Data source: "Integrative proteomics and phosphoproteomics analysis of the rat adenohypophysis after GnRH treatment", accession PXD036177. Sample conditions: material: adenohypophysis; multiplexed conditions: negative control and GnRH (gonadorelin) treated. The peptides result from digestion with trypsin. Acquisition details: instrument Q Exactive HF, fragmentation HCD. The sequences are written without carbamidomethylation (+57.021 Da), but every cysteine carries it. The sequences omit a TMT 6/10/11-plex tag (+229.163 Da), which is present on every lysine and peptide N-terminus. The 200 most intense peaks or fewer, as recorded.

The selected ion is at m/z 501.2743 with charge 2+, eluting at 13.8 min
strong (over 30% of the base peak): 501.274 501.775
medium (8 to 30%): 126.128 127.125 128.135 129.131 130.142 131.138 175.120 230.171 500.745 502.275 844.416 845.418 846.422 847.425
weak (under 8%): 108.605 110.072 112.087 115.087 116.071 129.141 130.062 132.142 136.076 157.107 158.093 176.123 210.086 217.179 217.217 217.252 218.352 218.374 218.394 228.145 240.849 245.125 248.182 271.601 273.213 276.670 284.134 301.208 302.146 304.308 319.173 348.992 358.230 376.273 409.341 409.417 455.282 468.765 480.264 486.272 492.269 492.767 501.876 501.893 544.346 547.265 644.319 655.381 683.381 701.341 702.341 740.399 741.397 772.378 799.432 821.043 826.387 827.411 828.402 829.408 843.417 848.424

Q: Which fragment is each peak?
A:
mz,ion
175.12,y1
319.17,y3
547.27,y5
644.32,y6
701.34,y7
301.21,b1
358.23,b2
455.28,b3
683.38,b5
740.40,b6
157.11,y1-H2O
158.09,y1-NH3
245.13,y2-NH3
302.15,y3-NH3
273.21,a1
655.38,a5
492.27,p-H2O(2+)
501.27,p(2+)
112.09,immonium R-NH3
230.17,cleaved tag
126.13,tag reporter
127.13,tag reporter
128.14,tag reporter
129.13,tag reporter
129.14,tag reporter
130.14,tag reporter
131.14,tag reporter
132.14,tag reporter+i
176.12,y1+i
492.77,p-H2O(2+)+i
501.78,p(2+)+i
502.28,p(2+)+2i
702.34,y7+i
741.40,b6+i

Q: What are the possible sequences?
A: {"AGPPMGSR": "near certain, 99%"}

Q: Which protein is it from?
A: Eukaryotic translation initiation factor 4H (Eif4h, Q5XI72), residues 176 to 183.

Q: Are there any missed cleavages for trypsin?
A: None present.

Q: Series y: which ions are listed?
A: y1, y3, y5, y6 and y7.